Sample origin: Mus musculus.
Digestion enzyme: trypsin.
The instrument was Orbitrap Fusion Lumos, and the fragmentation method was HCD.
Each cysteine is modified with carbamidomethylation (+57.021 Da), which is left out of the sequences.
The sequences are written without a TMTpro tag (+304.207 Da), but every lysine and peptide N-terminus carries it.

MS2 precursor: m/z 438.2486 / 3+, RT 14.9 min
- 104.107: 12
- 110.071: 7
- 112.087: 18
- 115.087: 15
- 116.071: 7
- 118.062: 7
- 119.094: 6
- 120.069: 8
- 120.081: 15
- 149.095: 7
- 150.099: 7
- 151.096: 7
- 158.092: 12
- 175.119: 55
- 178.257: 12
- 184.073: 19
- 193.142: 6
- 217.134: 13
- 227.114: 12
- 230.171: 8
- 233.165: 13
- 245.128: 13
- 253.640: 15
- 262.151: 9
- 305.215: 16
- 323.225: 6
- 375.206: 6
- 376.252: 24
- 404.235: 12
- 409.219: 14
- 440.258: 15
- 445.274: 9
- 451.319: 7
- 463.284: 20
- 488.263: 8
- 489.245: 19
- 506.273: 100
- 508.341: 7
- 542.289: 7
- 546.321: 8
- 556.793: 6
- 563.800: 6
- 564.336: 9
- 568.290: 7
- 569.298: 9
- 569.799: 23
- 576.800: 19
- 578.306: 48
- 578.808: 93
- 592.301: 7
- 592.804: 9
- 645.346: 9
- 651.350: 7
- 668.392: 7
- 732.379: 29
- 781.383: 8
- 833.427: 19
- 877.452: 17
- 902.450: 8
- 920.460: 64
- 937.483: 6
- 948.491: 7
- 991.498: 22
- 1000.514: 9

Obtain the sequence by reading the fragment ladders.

The precursor at m/z 438.2486 with charge 3+ has a neutral mass of 1311.724 Da.

Reading the y ions from the C-terminus, with water plus a proton (19.018) as the start:
y1 175.119: +156.101 = R
y2 262.151: +87.032 = S
y3 409.219: +147.068 = F
y4 506.273: +97.054 = P
y? 937.483: +431.210 = a gap that this step does not resolve
Last y ion to whole peptide (MH+): 375.25 = A with the terminal +304.21

b ladder from the N-terminus, baseline proton = 1.007:
b1 376.252: +375.245 = A with the terminal +304.21
b2 463.284: +87.032 = S
b3 564.336: +101.052 = T

Given the precursor mass, the b ion at 564.336 and the y ion at 506.273 break bonds that are 243.13 apart: a gap that could be R + S

That gives AST<243.13>PFSR; these steps do not settle the rest.

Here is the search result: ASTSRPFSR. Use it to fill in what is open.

- SR: calculated 243.133, observed 243.13
Calculated mass 1311.722 Da; observed 1311.724 Da.

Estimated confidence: firm, 99%
Assignments:
ion	m/z
y4+	506.273
y8-NH3+	920.460
y1+	175.119
y6-NH3+	732.379
b1+	376.252
b2+	463.284
y4-NH3+	489.245
y7-NH3+	833.427
R-NH3 immonium	112.087
intact tag	305.215
F immonium	120.081
y4++	253.640
y3+	409.219
y2-NH3+	245.128
b5++	404.235
y1-NH3+	158.092
b3+	564.336
y2+	262.151
y5-NH3+	645.346
b2-H2O+	445.274
b3-H2O+	546.321
y4-H2O+	488.263
y8+	937.483
y6++	375.206